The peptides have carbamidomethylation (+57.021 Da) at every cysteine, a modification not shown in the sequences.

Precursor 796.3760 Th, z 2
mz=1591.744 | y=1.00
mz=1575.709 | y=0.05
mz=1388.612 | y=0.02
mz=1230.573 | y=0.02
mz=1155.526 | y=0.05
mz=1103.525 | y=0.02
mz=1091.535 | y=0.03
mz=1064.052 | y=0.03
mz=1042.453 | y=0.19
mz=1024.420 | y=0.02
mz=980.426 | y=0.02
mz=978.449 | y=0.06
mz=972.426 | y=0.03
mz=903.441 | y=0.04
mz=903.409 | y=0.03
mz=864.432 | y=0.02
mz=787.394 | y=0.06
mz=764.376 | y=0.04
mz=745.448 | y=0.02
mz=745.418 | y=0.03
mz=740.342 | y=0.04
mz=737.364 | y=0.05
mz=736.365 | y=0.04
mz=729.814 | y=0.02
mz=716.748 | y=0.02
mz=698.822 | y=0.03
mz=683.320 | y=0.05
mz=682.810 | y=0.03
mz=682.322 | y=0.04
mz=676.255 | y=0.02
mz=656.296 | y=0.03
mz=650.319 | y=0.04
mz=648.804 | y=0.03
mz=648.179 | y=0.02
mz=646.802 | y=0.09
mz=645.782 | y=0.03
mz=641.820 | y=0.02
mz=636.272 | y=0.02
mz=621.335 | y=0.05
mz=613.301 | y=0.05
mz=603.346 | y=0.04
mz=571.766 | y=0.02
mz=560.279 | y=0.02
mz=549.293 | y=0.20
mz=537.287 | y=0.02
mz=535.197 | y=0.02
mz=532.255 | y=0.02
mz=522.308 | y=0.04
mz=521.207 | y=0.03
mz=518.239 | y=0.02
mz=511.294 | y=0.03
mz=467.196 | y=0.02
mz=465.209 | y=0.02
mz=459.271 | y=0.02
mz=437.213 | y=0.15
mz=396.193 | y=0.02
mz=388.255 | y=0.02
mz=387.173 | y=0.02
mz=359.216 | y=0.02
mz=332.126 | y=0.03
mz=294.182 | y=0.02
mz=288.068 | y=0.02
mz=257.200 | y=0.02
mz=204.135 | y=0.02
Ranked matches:
1. LDAHLADQDYM[Oxidation]VGK (prob. 99%)
Modifications: oxidation on M11 | Calculated mass: 1590.7348 Da | Intensity explained: 58% | Organism: Caulobacter vibrioides
Fragment annotation: {"y(2)": 204.135, "b(4)": 437.213, "int. YM[Oxidation]VG": 467.196, "b(10)++": 571.766, "y(5)": 613.301, "b(6)": 621.335, "b(11)-H2O++": 636.272, "y(11)++": 646.802, "y(12)-CH4SO++": 650.319, "y(12)++": 682.322, "b(7)": 736.365, "precursor-CH4SO++": 764.376, "b(8)": 864.432, "y(9)-CH4SO": 978.449, "y(9)": 1042.453, "y(10)-CH4SO": 1091.535, "y(10)": 1155.526, "b(12)": 1388.612, "precursor": 1591.744}

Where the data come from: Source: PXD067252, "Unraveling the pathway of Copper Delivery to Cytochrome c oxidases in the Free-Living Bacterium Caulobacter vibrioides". Origin (species): Caulobacter vibrioides NA1000. The sample was digested using trypsin. MS/MS acquired on timsTOF Pro.